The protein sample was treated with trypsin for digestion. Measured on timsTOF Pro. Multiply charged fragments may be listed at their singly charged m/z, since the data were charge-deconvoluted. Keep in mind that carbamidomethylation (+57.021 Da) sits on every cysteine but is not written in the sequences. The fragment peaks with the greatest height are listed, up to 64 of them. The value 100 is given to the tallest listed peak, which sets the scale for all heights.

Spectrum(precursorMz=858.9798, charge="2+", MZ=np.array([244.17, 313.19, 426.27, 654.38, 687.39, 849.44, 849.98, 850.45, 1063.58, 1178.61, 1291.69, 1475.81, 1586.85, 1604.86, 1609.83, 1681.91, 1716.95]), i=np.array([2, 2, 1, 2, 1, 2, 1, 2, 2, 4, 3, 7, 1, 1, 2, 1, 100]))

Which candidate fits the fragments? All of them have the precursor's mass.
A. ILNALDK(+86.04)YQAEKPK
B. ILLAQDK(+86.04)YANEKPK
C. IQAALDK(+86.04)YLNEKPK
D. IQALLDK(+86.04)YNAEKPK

The answer is IQALLDK(+86.04)YNAEKPK, option D.

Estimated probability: 0.85
Ion assignments:
y2	244.17
b3	313.19
b4	426.27
b6	654.38
y7	849.44
precursor-H2O 2+	849.98
y8	1063.58
y9	1178.61
y10	1291.69
y12	1475.81
y13-NH3	1586.85
precursor	1716.95